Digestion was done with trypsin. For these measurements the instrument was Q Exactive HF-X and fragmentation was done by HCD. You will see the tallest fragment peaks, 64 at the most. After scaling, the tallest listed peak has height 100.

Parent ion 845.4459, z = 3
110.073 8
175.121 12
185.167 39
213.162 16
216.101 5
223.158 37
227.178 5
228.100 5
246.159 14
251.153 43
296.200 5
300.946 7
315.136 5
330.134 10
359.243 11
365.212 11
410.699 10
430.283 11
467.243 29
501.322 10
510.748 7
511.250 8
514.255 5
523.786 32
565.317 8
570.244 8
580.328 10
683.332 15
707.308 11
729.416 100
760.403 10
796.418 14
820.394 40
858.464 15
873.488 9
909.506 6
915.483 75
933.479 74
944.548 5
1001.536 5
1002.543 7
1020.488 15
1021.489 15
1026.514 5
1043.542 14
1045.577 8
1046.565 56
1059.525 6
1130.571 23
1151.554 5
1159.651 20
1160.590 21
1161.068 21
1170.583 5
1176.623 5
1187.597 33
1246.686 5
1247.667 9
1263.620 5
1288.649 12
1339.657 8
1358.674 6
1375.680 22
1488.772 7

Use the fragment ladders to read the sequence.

The precursor appears at m/z 845.4459 with charge 3+; its neutral mass is 2533.316 Da.

y ladder from the C-terminus, baseline water + proton = 19.018:
y1 175.121: +156.103 = R
y2 246.159: +71.038 = A
y3 359.243: +113.084 = L/I
y4 430.283: +71.040 = A
y5 501.322: +71.039 = A
y7 729.416: +228.094 = a gap that fits D + L/I, or E + V, or M + P, or N + N (order open)
y8 858.464: +129.048 = E
y9 915.483: +57.019 = G
y10 1043.542: +128.059 = Q
y11 1130.571: +87.029 = S
y12 1187.597: +57.026 = G
y13 1288.649: +101.052 = T
y14 1375.680: +87.031 = S
y15 1488.772: +113.092 = L/I
Subtract the last y ion from the whole peptide (MH+): 1045.55 = an unresolved gap

b ladder as read from the N-terminus, with a proton (1.007) as the base:
b2 251.153: +250.146 = a gap that fits H + L/I (order open)
b? 707.308: +456.155 = an unresolved gap
b? 820.394: +113.086 = L/I
b? 933.479: +113.085 = L/I
b? 1046.565: +113.086 = L/I
b? 1159.651: +113.086 = L/I
b? 1246.686: +87.035 = S

That gives [gap 250.146][gap 456.155]LLLLSTGSQGE[gap 228.094]AALAR; these steps do not settle the rest. Read L as L or I.

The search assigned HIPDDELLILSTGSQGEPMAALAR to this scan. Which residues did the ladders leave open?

Gap 250.146 -> HI (250.143)
Gap 456.155 -> PDDE (456.149)
Gap 228.094 -> PM (228.093)
Whole peptide: calculated 2533.285 Da, measured 2533.316.

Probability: 0.99
Peak labels: 729.42 -> y7, 915.48 -> y9, 933.48 -> b8, 1046.57 -> b9, 251.15 -> b2, 820.39 -> b7, 223.16 -> a2, 1187.60 -> y12, 523.79 -> b9 2+, 467.24 -> b8 2+, 1130.57 -> y11, 1375.68 -> y14, 1159.65 -> b10, 683.33 -> int. PDDELL, 858.46 -> y8, 1043.54 -> y10, 246.16 -> y2, 175.12 -> y1, 1288.65 -> y13, 365.21 -> y7 2+, 707.31 -> b6, 359.24 -> y3, 430.28 -> y4, 580.33 -> b10 2+, 410.70 -> b7 2+, 501.32 -> y5, 110.07 -> immonium H, 570.24 -> int. PDDEL, 1488.77 -> y15, 1246.69 -> b11, 1026.51 -> y10-NH3, 227.18 -> int. LL, 216.10 -> int. SQ, 315.14 -> int. QGE
Another precursor seems to contribute: DVDIAMTALSEAGIQR (2+, m/z 845.44): 330.13 -> b3, 514.26 -> b5, 760.40 -> y7, 873.49 -> y8, 1045.58 -> y10, 1176.62 -> y11